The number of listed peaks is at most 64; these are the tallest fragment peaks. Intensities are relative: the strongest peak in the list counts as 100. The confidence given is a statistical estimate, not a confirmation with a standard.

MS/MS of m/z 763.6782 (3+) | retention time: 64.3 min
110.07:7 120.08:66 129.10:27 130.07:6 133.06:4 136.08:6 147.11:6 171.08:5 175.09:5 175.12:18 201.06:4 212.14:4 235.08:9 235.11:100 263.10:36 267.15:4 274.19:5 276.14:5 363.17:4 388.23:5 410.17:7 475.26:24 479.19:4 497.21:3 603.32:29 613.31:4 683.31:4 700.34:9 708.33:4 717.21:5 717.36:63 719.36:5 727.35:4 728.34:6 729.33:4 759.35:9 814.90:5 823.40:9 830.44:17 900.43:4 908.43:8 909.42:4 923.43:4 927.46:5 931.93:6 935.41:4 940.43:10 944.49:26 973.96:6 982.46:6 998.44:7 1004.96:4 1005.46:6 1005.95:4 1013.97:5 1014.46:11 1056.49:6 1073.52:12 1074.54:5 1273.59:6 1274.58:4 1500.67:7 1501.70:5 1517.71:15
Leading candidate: DFFSM[+15.9949]KPEW[+31.9898]ENLNQSNVR (confidence 0.90)
Modifications: oxidation on M5 and dioxidation on W9
Precursor error: -1.8 ppm
Intensity explained: 77%
Backbone bonds with an ion: 13 of 17
Measured neutral mass: 2288.013 Da
Assignments: immonium F 120.08 | y(1) 175.12 | internal SM[+15.9949] 235.08 | a(2) 235.11 | b(2) 263.10 | y(2) 274.19 | internal M[+15.9949]K 276.14 | internal SM[+15.9949]K 363.17 | y(3) 388.23 | b(3) 410.17 | y(4) 475.26 | b(4)-H2O 479.19 | y(5) 603.32 | y(6)-NH3 700.34 | y(6) 717.36 | y(12)++ 759.35 | y(13)-NH3++ 814.90 | y(13)++ 823.40 | y(7) 830.44 | y(15)-CH4SO++ 908.43 | y(8)-NH3 927.46 | y(15)-NH3++ 931.93 | y(15)++ 940.43 | y(8) 944.49 | y(16)-H2O++ 1004.96 | y(16)-NH3++ 1005.46 | y(16)++ 1013.97 | y(16)++ 13C 1014.46 | y(9)-NH3 1056.49 | y(9) 1073.52 | y(10)-H2O 1273.59 | y(10)-NH3 1274.58 | y(12)-NH3 1500.67 | y(12) 1517.71

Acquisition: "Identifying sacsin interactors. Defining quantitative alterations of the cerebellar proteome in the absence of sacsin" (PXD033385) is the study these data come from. Organisms in this study: Homo sapiens and Mus musculus. Sample details: strain: C57BL/6; material: cerebellum; genotype: wild type; extract: whole tissue lysate (8 M urea); method: Orbitrap Exploris 480. Cleavage enzyme: trypsin. Fragmentation used: HCD.